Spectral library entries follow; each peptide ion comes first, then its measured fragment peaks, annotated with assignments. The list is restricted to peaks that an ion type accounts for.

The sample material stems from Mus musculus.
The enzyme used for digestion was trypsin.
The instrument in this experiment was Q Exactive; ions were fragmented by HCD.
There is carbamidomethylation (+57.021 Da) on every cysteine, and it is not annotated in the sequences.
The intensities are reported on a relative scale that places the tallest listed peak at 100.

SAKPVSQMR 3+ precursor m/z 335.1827
70.066 100 "Imm-P"
72.082 25 "Imm-V"
84.045 12 "Imm-Q-NH3"
84.082 66 "Imm-K-NH3"
101.072 10 "Imm-Q"
131.082 61 "a2"
158.093 9 "y1-NH3"
159.076 13 "b2"
175.120 40 "y1"
200.139 9 "internal AK"
306.159 36 "y2"
359.191 7 "y6++"
417.193 22 "y3-NH3"
434.219 26 "y3"
483.292 9 "b5"
504.227 11 "y4-NH3"
521.251 36 "y4"
717.369 23 "y6"
ID confidence: probable, 90%

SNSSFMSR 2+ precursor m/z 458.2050
87.056 25 "Imm-N"
104.054 21 "Imm-M"
120.082 40 "Imm-F"
158.093 21 "y1-NH3"
174.088 20 "a2"
175.120 100 "y1"
185.056 51 "b2-NH3"
202.083 95 "b2"
245.125 10 "y2-NH3"
272.089 10 "b3-NH3"
289.115 7 "b3"
376.167 9 "y3-NH3"
393.192 59 "y3"
540.261 87 "y4"
627.293 51 "y5"
714.326 71 "y6"
ID confidence: secure, 99%

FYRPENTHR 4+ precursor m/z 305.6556
87.056 4 "Imm-N"
102.056 2 "Imm-E"
110.072 23 "Imm-H"
112.088 6 "Imm-R-NH3"
120.081 100 "Imm-F"
136.076 15 "Imm-Y"
156.593 3 "y2++"
157.109 3 "y1-H2O"
158.092 2 "y1-NH3"
175.120 18 "y1"
207.117 3 "y3++"
254.162 3 "internal RP"
312.179 10 "y2"
320.173 7 "internal YR"
358.182 6 "y8+++"
377.186 2 "y6++"
413.226 5 "y3"
446.724 2 "y7-NH3++"
455.235 2 "y7++"
527.268 3 "y4"
546.268 5 "internal YRPE"
656.310 2 "y5"
ID confidence: secure, 99%